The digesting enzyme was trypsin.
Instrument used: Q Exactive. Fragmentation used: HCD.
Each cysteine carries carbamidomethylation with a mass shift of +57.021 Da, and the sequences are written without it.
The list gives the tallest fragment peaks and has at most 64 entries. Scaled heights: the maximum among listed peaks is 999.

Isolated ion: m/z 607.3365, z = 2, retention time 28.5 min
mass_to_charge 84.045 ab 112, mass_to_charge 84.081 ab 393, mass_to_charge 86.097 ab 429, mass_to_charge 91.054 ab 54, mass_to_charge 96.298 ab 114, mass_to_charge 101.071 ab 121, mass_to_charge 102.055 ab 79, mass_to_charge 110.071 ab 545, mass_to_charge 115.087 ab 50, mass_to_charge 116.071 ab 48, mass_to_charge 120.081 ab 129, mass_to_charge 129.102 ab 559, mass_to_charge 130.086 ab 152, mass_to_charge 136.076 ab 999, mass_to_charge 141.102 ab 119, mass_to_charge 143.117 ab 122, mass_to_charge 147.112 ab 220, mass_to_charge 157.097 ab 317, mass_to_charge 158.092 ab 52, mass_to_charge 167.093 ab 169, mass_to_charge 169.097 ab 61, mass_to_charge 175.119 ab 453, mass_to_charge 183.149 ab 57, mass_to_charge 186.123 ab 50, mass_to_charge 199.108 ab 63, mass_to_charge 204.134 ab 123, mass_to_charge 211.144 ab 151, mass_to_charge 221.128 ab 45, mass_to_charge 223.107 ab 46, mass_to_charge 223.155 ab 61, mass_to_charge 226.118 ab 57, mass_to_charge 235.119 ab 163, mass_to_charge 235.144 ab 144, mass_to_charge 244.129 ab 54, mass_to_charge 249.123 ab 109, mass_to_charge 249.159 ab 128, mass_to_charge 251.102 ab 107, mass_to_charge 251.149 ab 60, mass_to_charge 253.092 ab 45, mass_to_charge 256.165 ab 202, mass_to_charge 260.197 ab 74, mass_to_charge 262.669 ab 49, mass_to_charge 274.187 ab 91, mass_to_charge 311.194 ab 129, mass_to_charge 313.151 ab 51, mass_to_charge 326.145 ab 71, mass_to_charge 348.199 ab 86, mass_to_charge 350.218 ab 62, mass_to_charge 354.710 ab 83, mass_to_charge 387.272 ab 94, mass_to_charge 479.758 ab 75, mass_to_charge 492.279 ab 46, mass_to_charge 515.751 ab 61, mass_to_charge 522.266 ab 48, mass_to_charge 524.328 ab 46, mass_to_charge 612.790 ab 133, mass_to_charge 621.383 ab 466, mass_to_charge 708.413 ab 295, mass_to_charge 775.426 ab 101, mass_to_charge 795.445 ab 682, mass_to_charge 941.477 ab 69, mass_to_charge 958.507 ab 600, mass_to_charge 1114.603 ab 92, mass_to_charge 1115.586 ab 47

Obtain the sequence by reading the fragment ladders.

Neutral mass 1212.658 Da (precursor m/z 607.3365, 2+).

Reading the y ions from the C-terminus, with water plus a proton (19.018) as the start:
y1 175.119: +156.101 = R
y2 274.187: +99.068 = V
y3 387.272: +113.085 = L/I
y4 524.328: +137.056 = H
y5 621.383: +97.055 = P
y6 708.413: +87.030 = S
y7 795.445: +87.032 = S
y8 958.507: +163.062 = Y
y(n) 1114.603: +156.096 = maybe R, or G + V; order not shown
End of the y ladder to MH+: 99.06 = V

Here is the b series, read from the N-terminus and starting from a proton (1.007):
b(n) 157.097: +156.090 = maybe R, or G + V; order not shown
b(n) 256.165: +99.068 = V

From b 157.097, y 1114.603 and the neutral mass: 57.03 = G

The peptide comes out as VGVYSSPHLVR, calculated mass 1212.662 Da. Note that the steps do not separate L from I.

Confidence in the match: very strong, 99%
Peak identities:
- 175.119: y1
- 274.187: y2
- 387.272: y3
- 524.328: y4
- 621.383: y5
- 311.194: y5 2+
- 708.413: y6
- 354.710: y6 2+
- 795.445: y7
- 958.507: y8
- 479.758: y8 2+
- 1114.603: y10
- 157.097: b2
- 256.165: b3
- 158.092: y1-NH3
- 941.477: y8-NH3
- 129.102: a2
- 223.107: int. YS-CO
- 223.155: int. HL-CO
- 235.119: int. PH
- 251.102: int. YS
- 251.149: int. HL
- 350.218: int. HLV
- 86.097: immonium L/I
- 110.071: immonium H
- 136.076: immonium Y